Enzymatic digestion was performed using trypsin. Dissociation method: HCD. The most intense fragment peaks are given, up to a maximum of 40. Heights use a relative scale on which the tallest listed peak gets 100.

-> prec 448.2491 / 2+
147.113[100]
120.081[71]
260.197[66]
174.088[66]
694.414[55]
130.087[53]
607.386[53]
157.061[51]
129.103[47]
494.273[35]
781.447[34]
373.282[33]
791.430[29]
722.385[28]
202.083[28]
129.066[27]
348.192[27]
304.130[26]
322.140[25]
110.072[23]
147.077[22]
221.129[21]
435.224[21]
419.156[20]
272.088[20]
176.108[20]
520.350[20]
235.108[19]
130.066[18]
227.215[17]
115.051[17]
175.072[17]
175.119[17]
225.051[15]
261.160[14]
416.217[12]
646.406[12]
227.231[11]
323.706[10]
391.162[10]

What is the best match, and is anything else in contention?
NSSSFLIK
ID confidence: 99%

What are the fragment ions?
147.113 y1; 120.081 Imm-F; 260.197 y2; 174.088 a2; 694.414 y6; 130.087 y1-NH3; 607.386 y5; 157.061 internal-SS-H2O; 129.103 y1-H2O; 781.447 y7; 373.282 y3; 202.083 b2; 348.192 internal-SFL; 304.130 internal-SSF-H2O; 322.140 internal-SSF; 147.077 internal-SS-CO; 435.224 internal-SSFL; 272.088 b3-NH3; 520.350 y4; 235.108 internal-SF; 175.072 internal-SS; 261.160 internal-FL

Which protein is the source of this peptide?
Large ribosomal subunit protein eL28 (rpl28, A0A286YBP4), residues 26 to 33.

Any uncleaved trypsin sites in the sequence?
None were missed.

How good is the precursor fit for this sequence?
Using the theoretical m/z of 448.2478, one obtains an error of +2.9 ppm.

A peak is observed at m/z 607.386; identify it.
That's y5 at m/z 607.386, in other words the last 5 residues (SFLIK), charge 1+.